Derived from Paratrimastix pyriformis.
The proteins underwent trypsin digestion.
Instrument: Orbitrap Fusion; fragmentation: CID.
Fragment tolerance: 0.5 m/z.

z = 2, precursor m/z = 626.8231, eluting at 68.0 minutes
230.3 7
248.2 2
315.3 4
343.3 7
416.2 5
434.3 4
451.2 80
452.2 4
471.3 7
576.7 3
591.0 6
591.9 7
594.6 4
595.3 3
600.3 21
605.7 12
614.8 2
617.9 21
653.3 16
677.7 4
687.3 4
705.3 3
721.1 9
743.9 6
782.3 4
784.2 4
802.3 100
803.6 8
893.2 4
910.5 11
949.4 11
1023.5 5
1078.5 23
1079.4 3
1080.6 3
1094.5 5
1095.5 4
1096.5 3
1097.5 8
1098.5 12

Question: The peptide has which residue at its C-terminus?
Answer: It is arginine (R).

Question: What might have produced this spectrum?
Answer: (tmt)-LQESDFER
P(correct): 99%

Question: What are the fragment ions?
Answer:
- 451.2: y3
- 653.3: y5
- 782.3: y6
- 910.5: y7
- 343.3: b1
- 471.3: b2
- 600.3: b3
- 687.3: b4
- 802.3: b5
- 949.4: b6
- 1078.5: b7
- 434.3: y3-NH3
- 315.3: a1
- 617.9: precursor-H2O 2+
- 452.2: y3 isotope
- 1079.4: b7 isotope

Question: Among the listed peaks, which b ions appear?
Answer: b1, b2, b3, b4, b5, b6 and b7.

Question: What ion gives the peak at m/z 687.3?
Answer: m/z 687.3 is labelled b4, which refers to the first 4 residues (LQES), charge 1+.